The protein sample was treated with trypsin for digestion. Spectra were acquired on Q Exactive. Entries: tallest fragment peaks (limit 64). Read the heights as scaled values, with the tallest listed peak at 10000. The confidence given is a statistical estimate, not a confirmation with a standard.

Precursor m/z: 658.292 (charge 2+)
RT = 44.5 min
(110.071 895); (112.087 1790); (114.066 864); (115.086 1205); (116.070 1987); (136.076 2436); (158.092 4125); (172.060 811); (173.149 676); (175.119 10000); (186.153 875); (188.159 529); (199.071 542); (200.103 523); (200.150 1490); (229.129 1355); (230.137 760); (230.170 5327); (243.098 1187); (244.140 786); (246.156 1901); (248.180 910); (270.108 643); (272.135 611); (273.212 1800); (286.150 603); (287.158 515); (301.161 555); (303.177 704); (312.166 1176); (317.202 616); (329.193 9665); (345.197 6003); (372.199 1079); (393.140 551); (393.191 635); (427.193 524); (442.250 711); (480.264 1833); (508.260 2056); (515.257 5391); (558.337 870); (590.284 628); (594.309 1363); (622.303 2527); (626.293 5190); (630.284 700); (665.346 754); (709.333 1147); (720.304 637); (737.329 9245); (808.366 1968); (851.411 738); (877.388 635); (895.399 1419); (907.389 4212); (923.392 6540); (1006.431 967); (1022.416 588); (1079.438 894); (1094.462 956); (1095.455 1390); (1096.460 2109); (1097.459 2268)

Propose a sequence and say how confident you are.
[TMT6plex]-DYNDADM[Oxidation]AR
ID confidence: 0.99
Other contenders: none

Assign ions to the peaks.
112.087 is imm R-NH3; 136.076 is imm Y; 158.092 is y(1)-NH3; 175.119 is y(1); 229.129 is y(2)-NH3; 230.170 is cleaved tag; 246.156 is y(2); 317.202 is a(1); 329.193 is y(3)-CH4SO; 345.197 is b(1); 393.140 is internal-YND; 393.191 is y(3); 480.264 is a(2); 508.260 is b(2); 515.257 is y(5)-CH4SO; 594.309 is a(3); 622.303 is b(3); 626.293 is p-CH4SO 2+; 630.284 is y(6)-CH4SO; 709.333 is a(4); 720.304 is b(4)-NH3; 737.329 is b(4); 808.366 is b(5); 895.399 is a(6); 907.389 is y(8)-CH4SO; 923.392 is b(6); 1006.431 is b(7)-CH4SO

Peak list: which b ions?
b1, b2, b3, b4, b5 and b6.